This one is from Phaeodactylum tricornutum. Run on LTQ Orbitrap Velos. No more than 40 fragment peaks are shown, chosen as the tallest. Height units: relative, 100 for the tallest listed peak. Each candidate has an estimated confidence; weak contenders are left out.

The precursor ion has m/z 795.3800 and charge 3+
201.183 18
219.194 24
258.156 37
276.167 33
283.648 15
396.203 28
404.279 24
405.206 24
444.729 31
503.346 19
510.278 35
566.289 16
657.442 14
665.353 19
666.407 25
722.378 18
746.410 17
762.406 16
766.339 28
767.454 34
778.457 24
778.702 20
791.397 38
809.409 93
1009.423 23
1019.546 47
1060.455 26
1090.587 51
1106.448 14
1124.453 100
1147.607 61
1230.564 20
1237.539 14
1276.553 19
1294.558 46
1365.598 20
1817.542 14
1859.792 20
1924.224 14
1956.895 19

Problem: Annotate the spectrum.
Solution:
mz,ion
258.16,y2-H2O+
276.17,y2+
566.29,b2+
665.35,b3+
722.38,b4+
766.34,y6+
791.40,b5-H2O+
809.41,b5+
1009.42,y8+
1019.55,b7+
1060.46,y9-CH4SO+
1090.59,b8+
1106.45,y9-H2O+
1124.45,y9+
1147.61,b9+
1230.56,y11-CH4SO+
1237.54,y10+
1276.55,y11-H2O+
1294.56,y11+
1365.60,y12+

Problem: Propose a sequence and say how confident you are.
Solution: [+304.2054]-NM[+15.9949]VGSPLAGIDDQEM[+15.9949]VDTR 0.99

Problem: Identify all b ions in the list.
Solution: b2, b3, b4, b5, b7, b8 and b9.

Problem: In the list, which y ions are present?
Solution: y2, y6, y8, y9, y10, y11 and y12.